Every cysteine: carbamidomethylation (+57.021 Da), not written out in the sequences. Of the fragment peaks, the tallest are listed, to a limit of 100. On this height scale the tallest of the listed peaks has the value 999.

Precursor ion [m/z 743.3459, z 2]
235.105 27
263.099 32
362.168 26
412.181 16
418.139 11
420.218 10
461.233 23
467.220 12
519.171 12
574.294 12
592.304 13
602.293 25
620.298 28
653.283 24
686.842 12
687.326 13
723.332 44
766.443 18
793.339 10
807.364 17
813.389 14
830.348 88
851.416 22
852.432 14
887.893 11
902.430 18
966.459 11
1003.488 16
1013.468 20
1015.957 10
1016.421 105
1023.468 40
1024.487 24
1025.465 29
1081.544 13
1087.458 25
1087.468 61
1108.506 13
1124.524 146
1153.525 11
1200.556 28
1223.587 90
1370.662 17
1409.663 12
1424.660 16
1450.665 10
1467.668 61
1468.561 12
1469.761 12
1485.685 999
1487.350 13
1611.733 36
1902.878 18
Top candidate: DFVTGDKFDENAK
How sure: 99%
Calculated monoisotopic mass: 1484.6783 Da; Precursor mass error: -0.7 ppm; Cleavages seen: 8 of 12; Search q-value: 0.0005; From protein: Phosphoglycerate kinase 2 (Pgk2, P09041); Protein positions: 285-297; Observed mass: 1484.677 Da; Order not fixed by the main ion series: F8-D9, E10-K13
Annotation: a(2) 235.105; b(2) 263.099; b(3) 362.168; y(4) 461.233; y(6) 723.332; y(7) 851.416; y(8) 966.459; y(9) 1023.468; b(9) 1025.465; y(10) 1124.524; y(11) 1223.587; y(12) 1370.662; p 1485.685

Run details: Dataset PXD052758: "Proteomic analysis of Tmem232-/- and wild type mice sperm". In terms of species, the sample is from Mus musculus. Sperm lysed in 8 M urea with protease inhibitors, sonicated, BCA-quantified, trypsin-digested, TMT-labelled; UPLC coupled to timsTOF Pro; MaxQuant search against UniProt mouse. Recorded for this sample: material: sperm from caudal epididymis; time: 8 weeks old; multiplexed genotypes: Tmem232 knockout and wild type. Digestion enzyme: trypsin. Acquired on timsTOF Pro. The software merged each recognised isotope cluster into one peak at charge 1.